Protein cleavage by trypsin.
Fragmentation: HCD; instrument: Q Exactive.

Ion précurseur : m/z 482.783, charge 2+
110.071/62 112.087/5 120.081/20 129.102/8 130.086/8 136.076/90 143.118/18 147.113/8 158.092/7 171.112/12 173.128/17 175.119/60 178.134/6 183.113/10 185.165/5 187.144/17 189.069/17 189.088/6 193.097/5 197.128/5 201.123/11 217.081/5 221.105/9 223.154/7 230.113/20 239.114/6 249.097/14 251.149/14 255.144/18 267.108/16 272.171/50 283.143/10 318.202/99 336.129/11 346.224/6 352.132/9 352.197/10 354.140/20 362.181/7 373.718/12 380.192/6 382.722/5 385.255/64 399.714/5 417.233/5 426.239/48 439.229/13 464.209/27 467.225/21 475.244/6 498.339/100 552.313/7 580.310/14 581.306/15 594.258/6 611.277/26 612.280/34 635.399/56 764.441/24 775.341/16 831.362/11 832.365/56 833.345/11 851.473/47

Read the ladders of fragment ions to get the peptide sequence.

A neutral mass of 963.551 Da follows from the precursor at m/z 482.783 with charge 2+.

y ions read from the C-terminal end; the starting point is water plus a proton (19.018):
y1 175.119: +156.101 = R
y2 272.171: +97.052 = P
y3 385.255: +113.084 = L/I
y4 498.339: +113.084 = L/I
y5 635.399: +137.060 = H
y6 764.441: +129.042 = E
y7 851.473: +87.032 = S
Mass difference, last y ion to MH+: 113.09 = L/I

b series, N-terminal residue first, counted from a proton (1.007):
b2 201.123: +200.116 = a gap that fits L/I + S, or T + V (order open)
b4 467.225: +266.102 = a gap that fits E + H (order open)
b5 580.310: +113.085 = L/I
Remainder from the last b ion to MH+ minus water: 366.24 = unidentified residues

The spectrum matches ISEHLLPR, whose calculated mass is 963.550 Da. The mass differences alone cannot distinguish L from I.

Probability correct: 99%
Peak assignments: y1 (175.119), y2 (272.171), y3 (385.255), y4 (498.339), y5 (635.399), y5++ (318.202), y6 (764.441), y6++ (382.722), y7 (851.473), y7++ (426.239), b2 (201.123), b4 (467.225), b5 (580.310), y1-NH3 (158.092), y2-NH3 (255.144), y6-H2O++ (373.718), y7-H2O++ (417.233), b2-H2O (183.113), a2 (173.128), a4 (439.229), a5 (552.313), SE-CO internal (189.088), SE internal (217.081), HL-CO internal (223.154), EH-CO internal (239.114), EH-H2O internal (249.097), HL internal (251.149), EH internal (267.108), SEH-H2O internal (336.129), SEH internal (354.140), EHL-H2O internal (362.181), EHL internal (380.192), immonium H (110.071), immonium R-NH3 (112.087)